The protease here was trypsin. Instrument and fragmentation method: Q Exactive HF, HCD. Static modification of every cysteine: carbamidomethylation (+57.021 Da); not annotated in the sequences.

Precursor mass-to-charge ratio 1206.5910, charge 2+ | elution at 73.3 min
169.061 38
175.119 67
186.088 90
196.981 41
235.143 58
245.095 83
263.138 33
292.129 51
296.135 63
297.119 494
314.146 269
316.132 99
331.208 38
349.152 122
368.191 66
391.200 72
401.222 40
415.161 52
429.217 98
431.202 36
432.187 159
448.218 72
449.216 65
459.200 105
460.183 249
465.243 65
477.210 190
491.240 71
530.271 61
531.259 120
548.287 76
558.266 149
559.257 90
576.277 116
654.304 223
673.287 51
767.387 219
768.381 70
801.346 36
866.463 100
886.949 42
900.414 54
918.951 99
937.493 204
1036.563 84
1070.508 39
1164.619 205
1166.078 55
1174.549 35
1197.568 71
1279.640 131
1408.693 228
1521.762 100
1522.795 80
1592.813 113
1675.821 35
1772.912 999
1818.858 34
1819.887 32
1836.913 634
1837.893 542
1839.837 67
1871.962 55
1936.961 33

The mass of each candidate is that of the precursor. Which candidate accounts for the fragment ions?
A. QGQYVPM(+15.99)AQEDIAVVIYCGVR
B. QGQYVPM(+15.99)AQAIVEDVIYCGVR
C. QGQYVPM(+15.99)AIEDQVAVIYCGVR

Answer C: QGQYVPM(+15.99)AIEDQVAVIYCGVR. b and y ions matched in the spectrum: 15 for A, 14 for B and 19 for C.

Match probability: 0.99
Ion assignments:
| m/z | ion |
|---|---|
| 175.119 | y1 |
| 331.208 | y3 |
| 491.240 | y4 |
| 654.304 | y5 |
| 767.387 | y6 |
| 866.463 | y7 |
| 937.493 | y8 |
| 1036.563 | y9 |
| 1164.619 | y10 |
| 1279.640 | y11 |
| 1408.693 | y12 |
| 1521.762 | y13 |
| 1592.813 | y14 |
| 1836.913 | y16 |
| 918.951 | y16²⁺ |
| 186.088 | b2 |
| 314.146 | b3 |
| 477.210 | b4 |
| 576.277 | b5 |
| 1772.912 | y16-CH4SO |
| 1819.887 | y16-NH3 |
| 886.949 | y16-CH4SO²⁺ |
| 1871.962 | y17-CH4SO |
| 169.061 | b2-NH3 |
| 296.135 | b3-H2O |
| 297.119 | b3-NH3 |
| 459.200 | b4-H2O |
| 460.183 | b4-NH3 |
| 558.266 | b5-H2O |
| 559.257 | b5-NH3 |
| 449.216 | a4 |
| 548.287 | a5 |
| 235.143 | internal-YV-CO |
| 245.095 | internal-PM(+15.99) |
| 263.138 | internal-YV |
| 292.129 | internal-QY |
| 316.132 | internal-PM(+15.99)A |
| 349.152 | internal-GQY |
| 391.200 | internal-QYV |
| 429.217 | internal-PM(+15.99)AI |
| 448.218 | internal-GQYV |
| 673.287 | internal-PM(+15.99)AIED |